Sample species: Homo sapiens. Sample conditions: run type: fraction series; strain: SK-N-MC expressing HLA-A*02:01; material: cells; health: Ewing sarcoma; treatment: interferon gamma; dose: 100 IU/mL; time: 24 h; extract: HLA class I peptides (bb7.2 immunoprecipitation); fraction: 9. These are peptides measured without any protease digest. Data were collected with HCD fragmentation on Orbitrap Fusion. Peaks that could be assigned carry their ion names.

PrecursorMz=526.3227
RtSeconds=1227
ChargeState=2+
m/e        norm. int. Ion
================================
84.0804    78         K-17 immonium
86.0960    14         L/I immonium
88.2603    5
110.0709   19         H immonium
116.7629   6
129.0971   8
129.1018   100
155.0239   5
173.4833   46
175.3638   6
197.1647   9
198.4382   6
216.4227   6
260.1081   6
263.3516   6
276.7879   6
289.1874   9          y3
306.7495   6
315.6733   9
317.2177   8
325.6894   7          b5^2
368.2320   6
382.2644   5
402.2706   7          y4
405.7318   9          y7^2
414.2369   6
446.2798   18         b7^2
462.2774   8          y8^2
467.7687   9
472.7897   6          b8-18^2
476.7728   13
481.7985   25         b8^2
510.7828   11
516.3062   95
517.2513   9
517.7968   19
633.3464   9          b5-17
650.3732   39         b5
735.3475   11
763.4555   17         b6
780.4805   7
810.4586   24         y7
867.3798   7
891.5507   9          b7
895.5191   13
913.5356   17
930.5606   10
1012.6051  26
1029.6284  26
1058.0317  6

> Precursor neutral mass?
The neutral mass is 1050.631 Da, from (m/z − 1.00728) × 2.

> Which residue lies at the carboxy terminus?
A (alanine).

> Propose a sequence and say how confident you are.
KIHRDIKAA
Match confidence: 99%
Close rivals: none close

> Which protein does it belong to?
Serine/threonine-protein kinase 24 (STK24, Q9Y6E0), residues 152 to 160 (not unique: other genes encoding it, 2).

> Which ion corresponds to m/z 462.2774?
The signal at m/z 462.2774 corresponds to y8^2, namely the last 8 residues (IHRDIKAA), charge 2+.

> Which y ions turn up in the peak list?
y3, y4, y7 and y8.

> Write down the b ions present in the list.
b5, b6, b7 and b8.